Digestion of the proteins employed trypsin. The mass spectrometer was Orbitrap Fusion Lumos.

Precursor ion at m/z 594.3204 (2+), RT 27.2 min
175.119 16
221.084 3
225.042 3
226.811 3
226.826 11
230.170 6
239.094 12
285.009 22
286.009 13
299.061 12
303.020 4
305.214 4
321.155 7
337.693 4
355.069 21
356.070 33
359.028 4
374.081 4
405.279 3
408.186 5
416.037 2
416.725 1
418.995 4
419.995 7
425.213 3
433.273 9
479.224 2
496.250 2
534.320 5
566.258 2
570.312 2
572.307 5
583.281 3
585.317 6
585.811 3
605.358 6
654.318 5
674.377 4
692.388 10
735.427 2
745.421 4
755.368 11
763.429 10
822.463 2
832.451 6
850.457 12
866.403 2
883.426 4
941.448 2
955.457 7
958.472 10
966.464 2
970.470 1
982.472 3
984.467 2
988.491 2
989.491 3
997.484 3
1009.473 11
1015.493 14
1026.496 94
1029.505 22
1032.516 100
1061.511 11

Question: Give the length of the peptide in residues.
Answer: The peptide is 8 residues long.

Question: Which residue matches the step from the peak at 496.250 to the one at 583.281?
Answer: Gap of 87.031 observed, consistent with residue mass 87.032 for serine (S).

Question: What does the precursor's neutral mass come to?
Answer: In daltons, 1186.626, from (m/z − 1.00728) × 2.

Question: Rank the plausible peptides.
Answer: [+304.2071]-QTASASYR
Confidence in the match: 0.99

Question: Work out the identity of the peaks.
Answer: 175.119 = y1 | 305.214 = intact tag | 321.155 = y2-NH3 | 405.279 = a1 | 408.186 = y3-NH3 | 425.213 = y3 | 433.273 = b1 | 479.224 = y4-NH3 | 496.250 = y4 | 534.320 = b2 | 566.258 = y5-NH3 | 583.281 = y5 | 585.317 = p-H2O²⁺ | 585.811 = p-NH3²⁺ | 605.358 = b3 | 654.318 = y6 | 674.377 = b4-H2O | 692.388 = b4 | 735.427 = a5 | 745.421 = b5-H2O | 755.368 = y7 | 763.429 = b5 | 822.463 = a6 | 832.451 = b6-H2O | 850.457 = b6

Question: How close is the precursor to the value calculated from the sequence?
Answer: We calculate m/z 594.3206, so the error is -0.4 ppm.

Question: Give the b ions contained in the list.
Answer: b1, b2, b3, b4, b5 and b6.